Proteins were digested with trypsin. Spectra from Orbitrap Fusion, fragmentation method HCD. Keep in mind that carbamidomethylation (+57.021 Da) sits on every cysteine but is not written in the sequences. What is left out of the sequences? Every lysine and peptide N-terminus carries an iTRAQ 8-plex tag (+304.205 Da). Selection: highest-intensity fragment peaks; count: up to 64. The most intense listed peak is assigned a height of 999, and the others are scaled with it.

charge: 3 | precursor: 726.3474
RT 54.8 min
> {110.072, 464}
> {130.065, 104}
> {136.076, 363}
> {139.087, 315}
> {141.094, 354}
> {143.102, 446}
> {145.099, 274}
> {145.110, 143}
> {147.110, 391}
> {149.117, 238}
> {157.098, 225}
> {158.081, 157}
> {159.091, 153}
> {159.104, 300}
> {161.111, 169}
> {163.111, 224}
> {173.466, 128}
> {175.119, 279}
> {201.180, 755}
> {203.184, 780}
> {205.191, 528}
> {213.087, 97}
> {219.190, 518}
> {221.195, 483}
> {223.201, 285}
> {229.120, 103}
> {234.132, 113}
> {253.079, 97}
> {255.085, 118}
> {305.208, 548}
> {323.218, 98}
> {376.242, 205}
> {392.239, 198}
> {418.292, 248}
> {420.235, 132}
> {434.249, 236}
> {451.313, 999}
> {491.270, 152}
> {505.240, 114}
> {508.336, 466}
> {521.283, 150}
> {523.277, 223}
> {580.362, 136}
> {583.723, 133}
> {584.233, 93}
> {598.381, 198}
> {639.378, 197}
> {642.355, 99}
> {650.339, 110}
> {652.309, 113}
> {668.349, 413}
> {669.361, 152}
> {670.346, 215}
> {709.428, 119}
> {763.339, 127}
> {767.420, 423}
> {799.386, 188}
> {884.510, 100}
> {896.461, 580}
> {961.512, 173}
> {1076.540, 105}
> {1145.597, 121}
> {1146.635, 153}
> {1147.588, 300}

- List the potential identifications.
  ESFVEM(ox)SSSSFMGK
Assignment confidence: good, 85%
Not ruled out: something else (speculative, 15%)

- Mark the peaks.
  {"y1": 451.313, "b5": 896.461, "tag ion": 305.208, "y2": 508.336, "b4": 767.420, "b3": 668.349, "b1": 434.249, "y3": 639.378, "b2": 521.283, "b3-H2O": 650.339}

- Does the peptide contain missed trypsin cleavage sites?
  Missed sites: 0.

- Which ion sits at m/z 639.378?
  That peak, m/z 639.378, is y3: the last 3 residues (MGK), charge 1+.

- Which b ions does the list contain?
  b1, b2, b3, b4 and b5.

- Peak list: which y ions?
  y1, y2 and y3.